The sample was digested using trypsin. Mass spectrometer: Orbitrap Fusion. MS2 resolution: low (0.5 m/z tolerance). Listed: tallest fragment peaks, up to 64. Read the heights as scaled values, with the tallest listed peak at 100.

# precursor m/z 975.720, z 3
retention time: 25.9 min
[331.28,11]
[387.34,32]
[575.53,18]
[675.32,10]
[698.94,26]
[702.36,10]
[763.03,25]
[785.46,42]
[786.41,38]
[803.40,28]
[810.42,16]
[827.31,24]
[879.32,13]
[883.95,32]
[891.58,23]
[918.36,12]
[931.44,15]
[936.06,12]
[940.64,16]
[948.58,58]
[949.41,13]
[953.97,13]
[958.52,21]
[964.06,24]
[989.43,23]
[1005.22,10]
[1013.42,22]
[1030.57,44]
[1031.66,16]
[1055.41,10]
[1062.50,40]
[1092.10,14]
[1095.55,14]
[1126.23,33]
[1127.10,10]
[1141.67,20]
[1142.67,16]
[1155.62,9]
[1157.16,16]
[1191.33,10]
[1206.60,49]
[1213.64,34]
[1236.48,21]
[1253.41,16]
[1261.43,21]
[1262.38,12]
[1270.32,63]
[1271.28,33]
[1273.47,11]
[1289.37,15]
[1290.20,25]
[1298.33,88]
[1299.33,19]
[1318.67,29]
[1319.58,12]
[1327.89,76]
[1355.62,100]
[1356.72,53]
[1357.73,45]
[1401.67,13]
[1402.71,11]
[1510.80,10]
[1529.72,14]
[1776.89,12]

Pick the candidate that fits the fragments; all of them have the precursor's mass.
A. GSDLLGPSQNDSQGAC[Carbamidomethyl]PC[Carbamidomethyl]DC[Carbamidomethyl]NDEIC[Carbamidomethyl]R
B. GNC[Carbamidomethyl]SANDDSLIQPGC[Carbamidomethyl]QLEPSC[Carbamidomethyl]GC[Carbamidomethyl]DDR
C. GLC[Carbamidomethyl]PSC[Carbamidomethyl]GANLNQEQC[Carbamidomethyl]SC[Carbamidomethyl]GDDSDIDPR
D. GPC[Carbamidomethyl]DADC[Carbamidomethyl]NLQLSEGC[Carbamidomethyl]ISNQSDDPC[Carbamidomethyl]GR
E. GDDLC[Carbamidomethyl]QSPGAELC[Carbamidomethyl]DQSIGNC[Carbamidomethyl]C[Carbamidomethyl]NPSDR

C (GLC[Carbamidomethyl]PSC[Carbamidomethyl]GANLNQEQC[Carbamidomethyl]SC[Carbamidomethyl]GDDSDIDPR). Looking at matched b and y ions, we get 3 for A, 1 for B, 20 for C, 1 for D and 1 for E.

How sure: confident, 99%
Marked peaks:
331.28 b3
387.34 y3
575.53 y10++
675.32 b6
698.94 y12++
702.36 y6
763.03 y13++
785.46 b8-H2O
803.40 b8
827.31 y14++
891.58 y15++
948.58 y16++
989.43 y9
1005.22 y17++
1013.42 b10-NH3
1030.57 b10
1031.66 b10 iso1
1126.23 y20++
1213.64 b22++
1236.48 y11
1270.32 b23++
1298.33 y23++
1318.67 b24-H2O++
1327.89 b24++
1401.67 b13
1402.71 b13 iso1
1529.72 b14
1776.89 b16